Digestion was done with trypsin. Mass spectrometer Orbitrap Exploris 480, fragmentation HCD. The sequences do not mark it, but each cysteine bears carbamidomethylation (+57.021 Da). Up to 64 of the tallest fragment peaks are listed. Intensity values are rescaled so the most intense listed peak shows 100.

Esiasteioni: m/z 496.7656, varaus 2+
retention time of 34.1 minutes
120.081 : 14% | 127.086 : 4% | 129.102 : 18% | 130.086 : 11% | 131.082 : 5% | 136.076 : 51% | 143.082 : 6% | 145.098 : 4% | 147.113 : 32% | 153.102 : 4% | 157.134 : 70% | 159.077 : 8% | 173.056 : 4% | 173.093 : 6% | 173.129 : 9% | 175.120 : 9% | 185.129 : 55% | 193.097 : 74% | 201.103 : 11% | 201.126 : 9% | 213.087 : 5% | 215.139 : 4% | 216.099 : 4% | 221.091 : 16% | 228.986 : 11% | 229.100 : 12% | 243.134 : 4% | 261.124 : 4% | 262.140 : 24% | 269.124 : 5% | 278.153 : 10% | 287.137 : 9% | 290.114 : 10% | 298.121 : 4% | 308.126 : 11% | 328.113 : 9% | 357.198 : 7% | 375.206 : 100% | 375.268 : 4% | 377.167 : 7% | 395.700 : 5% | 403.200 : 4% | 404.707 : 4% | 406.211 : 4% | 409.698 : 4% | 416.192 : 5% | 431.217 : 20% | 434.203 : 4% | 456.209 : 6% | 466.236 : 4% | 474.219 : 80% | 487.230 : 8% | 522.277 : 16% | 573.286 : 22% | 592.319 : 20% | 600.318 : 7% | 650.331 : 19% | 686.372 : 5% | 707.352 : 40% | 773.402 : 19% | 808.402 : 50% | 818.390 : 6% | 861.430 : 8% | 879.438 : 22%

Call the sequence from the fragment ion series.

The neutral mass calculated from the precursor m/z 496.7656 and charge 2+ is 991.517 Da.

With water plus a proton (19.018) as the starting point, the y ladder from the C-terminus reads:
y1 147.113: +128.095 = K
y2 278.153: +131.040 = M
y3 375.206: +97.053 = P
y4 522.277: +147.071 = F
y ion 650.331: +128.054 = possibly Q, or A + G (order not shown)
y ion 707.352: +57.021 = G
y ion 808.402: +101.050 = T
y ion 879.438: +71.036 = A
Subtracting the last y ion from MH+: 113.09 = L/I

So far the sequence reads LATG(128.054 Da)FPMK, with masses in place of the unread parts. L = Leu or Ile.

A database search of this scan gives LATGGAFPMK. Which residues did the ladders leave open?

128.054 = GA (calculated 128.059)
Its calculated mass is 991.516 Da, and the precursor gives 991.517.

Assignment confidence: near certain
Explained peaks: 120.08 = F immonium, 129.10 = y1-H2O, 130.09 = y1-NH3, 131.08 = internal TG-CO, 145.10 = internal AT-CO, 147.11 = y1, 157.13 = a2, 159.08 = internal TG, 173.09 = internal AT, 185.13 = b2, 201.10 = internal PM-CO, 216.10 = internal TGG, 229.10 = internal PM, 261.12 = y2-NH3, 278.15 = y2, 287.14 = internal ATGG, 357.20 = y3-H2O, 375.21 = y3, 395.70 = y8-H2O^2+, 404.71 = y8^2+, 431.22 = y9-H2O^2+, 522.28 = y4, 600.32 = b7-H2O, 650.33 = y6, 707.35 = y7, 808.40 = y8, 861.43 = y9-H2O, 879.44 = y9